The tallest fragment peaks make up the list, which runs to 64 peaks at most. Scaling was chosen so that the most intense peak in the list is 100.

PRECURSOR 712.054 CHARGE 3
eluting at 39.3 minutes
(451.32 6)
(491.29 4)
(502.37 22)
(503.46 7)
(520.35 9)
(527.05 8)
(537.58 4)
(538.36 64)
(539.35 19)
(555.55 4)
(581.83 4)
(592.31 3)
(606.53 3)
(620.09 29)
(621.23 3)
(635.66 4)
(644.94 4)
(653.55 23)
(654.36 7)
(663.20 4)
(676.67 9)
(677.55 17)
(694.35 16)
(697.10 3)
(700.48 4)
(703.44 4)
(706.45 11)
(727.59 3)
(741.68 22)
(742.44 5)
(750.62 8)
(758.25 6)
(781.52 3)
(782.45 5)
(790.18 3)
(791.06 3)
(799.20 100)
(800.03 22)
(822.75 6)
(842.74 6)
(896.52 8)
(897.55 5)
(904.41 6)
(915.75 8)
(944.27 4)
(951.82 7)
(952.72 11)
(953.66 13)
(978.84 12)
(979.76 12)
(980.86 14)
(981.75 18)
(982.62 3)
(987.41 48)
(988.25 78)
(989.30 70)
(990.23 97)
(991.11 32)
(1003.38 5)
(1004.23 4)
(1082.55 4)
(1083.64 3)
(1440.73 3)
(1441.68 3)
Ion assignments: {"451.32": "y1", "491.29": "b2", "520.35": "y2-H2O", "538.36": "y2", "539.35": "y2+i", "555.55": "b5²⁺", "592.31": "a3", "620.09": "b6²⁺", "653.55": "y3", "654.36": "y3+i", "676.67": "b7²⁺", "706.45": "precursor-H2O³⁺", "741.68": "b8²⁺", "782.45": "y4", "799.20": "b9²⁺", "896.52": "y5", "897.55": "y5+i", "1082.55": "y7"}
Peptide matches: {"(tmtpro)-GEEK(tmtpro)GENEN(deam)SK(tmtpro)": 0.98}
Modified residues: a TMTpro tag on the N-terminus, a TMTpro tag on K4, deamidation on N9 and a TMTpro tag on K11 | Elemental formula: C71[13C]21H151N17[15N]6O33 | Bond coverage: 8 of 10 | Protein match: Secretogranin-1 (Chgb, O35314) | Protein positions: 70-80 | Species: Rattus norvegicus | Precursor neutral mass: 2133.140 Da | Residues the ladder does not order: G1-E2, E3-K4

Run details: The sample comes from Rattus norvegicus. Sample conditions: strain: Sprague Dawley; material: supraoptic nucleus (neuronal cell bodies); group: treatments mixed within TMT plex: control and 48 h water deprivation; fraction: 12. Cleavage enzyme: trypsin. Spectra from Orbitrap Fusion Lumos, fragmentation method CID. Fragment m/z values are accurate only to about 0.5.